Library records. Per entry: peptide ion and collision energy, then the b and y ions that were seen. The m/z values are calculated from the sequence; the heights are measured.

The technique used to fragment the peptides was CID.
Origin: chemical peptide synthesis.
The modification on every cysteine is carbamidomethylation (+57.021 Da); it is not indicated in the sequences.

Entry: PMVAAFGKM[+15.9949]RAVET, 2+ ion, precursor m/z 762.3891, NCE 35
229.101; 3 b2 | 328.169; 6 b3 | 399.206; 9 b4 | 401.718; 1 b8++ | 425.726; 3 y7++ | 470.243; 12 b5 | 527.771; 4 y9++ | 553.286; 5 b10++ |
563.290; 3 y10++ | 575.315; 10 y5 | 588.804; 12 b11++ | 598.808; 3 y11++ | 617.312; 10 b6 | 638.339; 47 b12++ | 648.342; 10 y12++ | 674.333; 5 b7 |
702.860; 100 b13++ | 713.863; 5 y13++ | 722.350; 15 y6 | 802.428; 5 b8 | 850.445; 5 y7 | 907.467; 19 y8 | 949.463; 4 b9 | 1054.535; 18 y9 |
1105.565; 4 b10 | 1125.572; 14 y10 | 1176.602; 1 b11 | 1196.609; 3 y11 | 1275.670; 4 b12

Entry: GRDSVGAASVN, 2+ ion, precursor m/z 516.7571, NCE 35
214.130; 6 b2 | 232.129; 16 y2 | 258.132; 5 b5++ | 319.161; 28 y3 | 329.157; 3 b3 | 357.680; 5 b8++ | 390.198; 31 y4 | 401.196; 25 b9++ |
416.189; 19 b4 | 450.730; 83 b10++ | 461.235; 6 y5 | 488.246; 3 y10++ | 572.279; 6 b6 | 617.325; 11 y7 | 643.316; 45 b7 | 714.353; 59 b8 |
801.385; 45 b9 | 819.384; 3 y9 | 900.453; 100 b10

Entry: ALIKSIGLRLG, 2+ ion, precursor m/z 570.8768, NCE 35
185.128; 6 b2 | 189.123; 2 y2 | 298.213; 8 b3 | 313.715; 1 b6++ | 314.711; 1 y6++ | 342.226; 2 b7++ | 345.224; 5 y3 | 358.227; 1 y7++ |
398.768; 8 b8++ | 422.274; 26 y8++ | 426.307; 6 b4 | 458.309; 14 y4 | 476.819; 19 b9++ | 478.816; 38 y9++ | 513.340; 13 b5 | 515.330; 40 y5 |
533.361; 23 b10++ | 535.358; 13 y10++ | 626.424; 6 b6 | 628.414; 28 y6 | 683.445; 4 b7 | 715.446; 100 y7 | 796.529; 4 b8 | 843.541; 29 y8 |
952.630; 3 b9 | 956.625; 7 y9

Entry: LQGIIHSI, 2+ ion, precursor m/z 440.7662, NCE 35
132.102; 14 y1 | 219.134; 11 y2 | 235.142; 2 y4++ | 242.150; 3 b2 | 291.684; 2 y5++ | 320.195; 32 y6++ | 331.703; 5 b6++ | 356.193; 14 y3 |
375.219; 100 b7++ | 384.224; 71 y7++ | 412.255; 17 b4 | 525.340; 95 b5 | 639.382; 23 y6 | 662.398; 3 b6 | 749.430; 45 b7 | 767.441; 14 y7

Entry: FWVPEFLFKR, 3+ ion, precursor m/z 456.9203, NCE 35
175.119; 7 y1 | 334.155; 34 b2 | 355.721; 11 y5++ | 433.223; 8 b3 | 450.282; 2 y3 | 468.769; 38 y7++ | 518.303; 100 y8++ | 563.366; 2 y4 |
611.343; 23 y9++ | 659.319; 1 b5 | 710.435; 3 y5

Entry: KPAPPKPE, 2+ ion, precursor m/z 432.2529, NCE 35
226.155; 20 b2 | 245.113; 85 y2 | 246.152; 5 b5++ | 284.160; 29 y5++ | 297.192; 9 b3 | 358.726; 15 b7++ | 368.205; 100 y7++ | 373.208; 3 y3 |
394.245; 8 b4 | 470.261; 7 y4 | 491.298; 3 b5 | 567.314; 74 y5 | 619.393; 52 b6 | 638.351; 33 y6 | 735.404; 51 y7

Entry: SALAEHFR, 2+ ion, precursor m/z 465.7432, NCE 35
159.076; 6 b2 | 175.119; 11 y1 | 272.160; 18 b3 | 294.648; 2 y4++ | 322.187; 18 y2 | 330.167; 11 y5++ | 343.198; 6 b4 | 378.687; 1 b7++ |
386.709; 100 y6++ | 422.227; 16 y7++ | 459.246; 25 y3 | 588.289; 40 y4 | 609.299; 10 b6 | 659.326; 63 y5 | 756.367; 8 b7 | 772.410; 21 y6

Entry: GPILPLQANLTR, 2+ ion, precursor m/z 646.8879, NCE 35
268.166; 10 b3 | 276.167; 1 y2 | 381.250; 15 b4 | 456.767; 9 y8++ | 478.302; 1 b5 | 503.294; 3 y4 | 513.309; 18 y9++ | 574.331; 6 y5 |
591.386; 3 b6 | 702.389; 6 y6 | 719.445; 3 b7 | 790.482; 2 b8 | 815.473; 3 y7 | 912.526; 100 y8 | 1017.609; 1 b10 | 1025.610; 11 y9 |
1138.694; 1 y10

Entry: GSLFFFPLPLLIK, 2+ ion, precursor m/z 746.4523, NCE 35
258.145; 3 b3 | 260.197; 3 y2 | 373.281; 7 y3 | 397.281; 2 y7++ | 405.213; 8 b4 | 470.815; 4 y8++ | 486.365; 3 y4 | 544.349; 7 y9++ |
552.282; 19 b5 | 583.418; 15 y5 | 617.884; 6 y10++ | 674.426; 3 y11++ | 696.502; 3 y6 | 699.350; 46 b6 | 717.942; 6 y12++ | 793.555; 100 y7 |
796.403; 1 b7 | 909.487; 6 b8 | 940.623; 77 y8 | 1087.691; 38 y9 | 1119.624; 7 b10 | 1232.708; 6 b11 | 1234.760; 6 y10 | 1345.792; 11 b12